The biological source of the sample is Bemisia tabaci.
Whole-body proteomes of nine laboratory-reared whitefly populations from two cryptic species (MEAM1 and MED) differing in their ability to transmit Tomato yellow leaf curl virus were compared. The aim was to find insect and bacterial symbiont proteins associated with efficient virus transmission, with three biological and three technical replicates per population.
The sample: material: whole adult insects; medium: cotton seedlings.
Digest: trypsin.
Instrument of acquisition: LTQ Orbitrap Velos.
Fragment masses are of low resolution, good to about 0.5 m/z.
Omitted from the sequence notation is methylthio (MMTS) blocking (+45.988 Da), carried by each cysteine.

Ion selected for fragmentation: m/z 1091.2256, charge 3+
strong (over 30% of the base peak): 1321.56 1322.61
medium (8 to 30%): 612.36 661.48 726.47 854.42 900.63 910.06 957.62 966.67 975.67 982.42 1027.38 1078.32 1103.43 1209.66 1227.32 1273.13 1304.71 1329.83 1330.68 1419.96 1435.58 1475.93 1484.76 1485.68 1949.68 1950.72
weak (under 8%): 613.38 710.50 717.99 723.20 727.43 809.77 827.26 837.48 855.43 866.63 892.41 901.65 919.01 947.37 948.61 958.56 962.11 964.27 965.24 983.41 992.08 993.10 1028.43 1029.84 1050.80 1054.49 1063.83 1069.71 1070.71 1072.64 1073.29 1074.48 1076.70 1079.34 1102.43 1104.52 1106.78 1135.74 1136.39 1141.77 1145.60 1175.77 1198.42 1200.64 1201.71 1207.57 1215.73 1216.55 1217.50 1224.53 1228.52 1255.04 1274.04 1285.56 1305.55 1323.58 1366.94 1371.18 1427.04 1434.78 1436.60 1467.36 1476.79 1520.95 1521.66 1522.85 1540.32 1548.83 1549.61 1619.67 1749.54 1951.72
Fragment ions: 1321.56 -> y11, 1322.61 -> y11 M+1, 661.48 -> y11 2+, 726.47 -> y6, 854.42 -> y7, 1949.68 -> b18, 975.67 -> b18 2+, 982.42 -> y8, 1484.76 -> b27 2+, 1950.72 -> b18 M+1, 612.36 -> y5, 1273.13 -> b23 2+, 1227.32 -> b12, 900.63 -> y15 2+, 1027.38 -> b10, 1304.71 -> y11-NH3, 1329.83 -> b24 2+, 910.06 -> b17-H2O 2+, 1435.58 -> b26 2+, 1548.83 -> b28 2+, 1028.43 -> b10 M+1, 919.01 -> b17 2+, 1521.66 -> y13, 1305.55 -> y11-NH3 M+1, 855.43 -> y7 M+1, 809.77 -> b15 2+, 983.41 -> y8 M+1, 727.43 -> y6 M+1, 1228.52 -> b12 M+1, 1434.78 -> y12, 1522.85 -> y13 M+1, 613.38 -> y5 M+1, 1224.53 -> y10
Hits:
1. KLDLDNSGALSIDEFMSLPELQQNPLVQR with an M+1 precursor	65%
2. KLDLDN[+0.9840]SGALSIDEFMSLPELQQNPLVQR	15%
Either deamidation, or the instrument picked a heavier isotope.
From protein: EF-hand domain-containing protein (BEMITA_LOCUS7126, A0A9P0G0H8) | Position in protein: 43-71 | Organism: Bemisia tabaci | Observed mass: 3270.655 Da (M+1 peak)